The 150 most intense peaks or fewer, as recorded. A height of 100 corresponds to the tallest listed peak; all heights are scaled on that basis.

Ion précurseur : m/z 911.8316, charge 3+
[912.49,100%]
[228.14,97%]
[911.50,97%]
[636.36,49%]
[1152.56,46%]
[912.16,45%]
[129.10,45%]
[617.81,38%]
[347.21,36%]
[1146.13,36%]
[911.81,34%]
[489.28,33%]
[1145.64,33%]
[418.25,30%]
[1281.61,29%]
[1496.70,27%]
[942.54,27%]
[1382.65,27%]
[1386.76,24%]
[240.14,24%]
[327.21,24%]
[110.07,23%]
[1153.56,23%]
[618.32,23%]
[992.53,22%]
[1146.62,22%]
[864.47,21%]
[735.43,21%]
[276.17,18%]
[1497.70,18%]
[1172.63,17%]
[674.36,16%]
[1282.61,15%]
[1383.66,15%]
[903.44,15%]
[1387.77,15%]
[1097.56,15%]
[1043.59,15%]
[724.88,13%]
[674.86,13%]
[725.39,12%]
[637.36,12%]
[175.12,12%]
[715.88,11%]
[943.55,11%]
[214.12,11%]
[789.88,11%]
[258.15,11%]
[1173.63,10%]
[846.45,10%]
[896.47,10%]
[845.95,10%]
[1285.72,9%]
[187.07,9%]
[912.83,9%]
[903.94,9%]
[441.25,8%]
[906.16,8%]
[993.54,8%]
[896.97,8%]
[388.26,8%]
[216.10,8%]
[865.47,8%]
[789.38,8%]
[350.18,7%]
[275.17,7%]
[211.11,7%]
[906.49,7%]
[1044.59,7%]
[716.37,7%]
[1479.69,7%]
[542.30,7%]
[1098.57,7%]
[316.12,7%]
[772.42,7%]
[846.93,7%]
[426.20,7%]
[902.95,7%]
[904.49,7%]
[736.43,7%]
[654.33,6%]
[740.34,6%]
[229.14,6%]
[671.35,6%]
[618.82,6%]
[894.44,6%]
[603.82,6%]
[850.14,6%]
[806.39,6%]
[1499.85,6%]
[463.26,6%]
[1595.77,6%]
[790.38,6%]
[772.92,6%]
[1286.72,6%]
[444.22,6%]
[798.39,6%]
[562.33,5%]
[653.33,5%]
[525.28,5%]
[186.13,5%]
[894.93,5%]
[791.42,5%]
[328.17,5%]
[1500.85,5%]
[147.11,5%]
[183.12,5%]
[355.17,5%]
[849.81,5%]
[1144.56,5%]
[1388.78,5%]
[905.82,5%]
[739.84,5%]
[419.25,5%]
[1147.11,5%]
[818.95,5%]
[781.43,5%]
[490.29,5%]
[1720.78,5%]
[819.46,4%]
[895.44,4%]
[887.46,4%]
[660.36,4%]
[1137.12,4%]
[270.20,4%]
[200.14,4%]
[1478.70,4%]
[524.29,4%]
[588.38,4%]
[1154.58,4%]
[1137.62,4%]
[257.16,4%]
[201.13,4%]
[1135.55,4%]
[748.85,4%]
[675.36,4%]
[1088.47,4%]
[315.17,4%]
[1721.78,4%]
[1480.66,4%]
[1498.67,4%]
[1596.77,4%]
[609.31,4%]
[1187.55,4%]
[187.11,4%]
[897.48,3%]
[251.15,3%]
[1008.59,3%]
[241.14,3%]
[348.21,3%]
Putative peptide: ADEKPENSLLHITIETPEQSLLQK
Chance of being right: 99%
Mods: none | Share of listed intensity explained: 34% | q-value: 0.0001 | Organism: Carnobacterium maltaromaticum | Stretches of unproven order: A1-D2, P5-L10, P17-Q19, S20-L21
Marked peaks:
147.11 y1
275.17 y2
388.26 y3
588.38 y5
942.54 y8
1043.59 y9
1172.63 y10
1285.72 y11
1386.76 y12
1499.85 y13
818.95 y14++
1145.64 y20++
849.81 y22+++
187.07 b2
316.12 b3
444.22 b4
1097.56 b10
617.81 b11++
674.36 b12++
724.88 b13++
781.43 b14++
845.95 b15++
896.47 b16++
129.10 y1-H2O
257.16 y2-H2O
258.15 y2-NH3
463.26 y8-NH3++
426.20 b4-H2O
715.88 b13-H2O++
716.37 b13-NH3++
772.42 b14-H2O++
887.46 b16-H2O++
905.82 p-H2O+++
315.17 internal NSL
355.17 internal PEQ
110.07 immonium H
618.32 b11++ 13C
618.82 b11++ 13C2
674.86 b12++ 13C
675.36 b12++ 13C2
725.39 b13++ 13C
772.92 b14-H2O++ 13C
819.46 y14++ 13C
846.45 b15++ 13C
850.14 y22+++ 13C
896.97 b16++ 13C
897.48 b16++ 13C2
906.16 p-H2O+++ 13C
906.49 p-H2O+++ 13C2
943.55 y8 13C
1044.59 y9 13C
1098.57 b10 13C
1146.13 y20++ 13C
1173.63 y10 13C
1286.72 y11 13C
1387.77 y12 13C
1388.78 y12 13C2
1500.85 y13 13C
Looks chimeric with: INVNTEC[Carbamidomethyl]QEVFAAATR/2 at m/z 911.95, with y1 175.12, b2 228.14, y2 276.17, b3 327.21, y3 347.21, y4 418.25, b4 441.25, y5 489.28, b5 542.30, y6 636.36, b6 671.35, y7 735.43, y8 864.47, y9 992.53, y10 1152.56, b10 1187.55, y11 1281.61, y12 1382.65, y13 1496.70, y14 1595.77

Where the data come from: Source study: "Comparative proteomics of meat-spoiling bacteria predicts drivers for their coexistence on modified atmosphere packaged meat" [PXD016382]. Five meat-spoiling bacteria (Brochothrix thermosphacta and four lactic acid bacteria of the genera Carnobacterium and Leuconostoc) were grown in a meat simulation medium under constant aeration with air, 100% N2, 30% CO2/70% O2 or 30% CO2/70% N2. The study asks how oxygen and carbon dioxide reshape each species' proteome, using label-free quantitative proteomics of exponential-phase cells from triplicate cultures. The sample: material: bacterial cells; medium: meat simulation medium; time: exponential growth phase. Proteins were subjected to digestion with trypsin. Peptides were fragmented with HCD and the spectra were recorded on Q Exactive HF-X.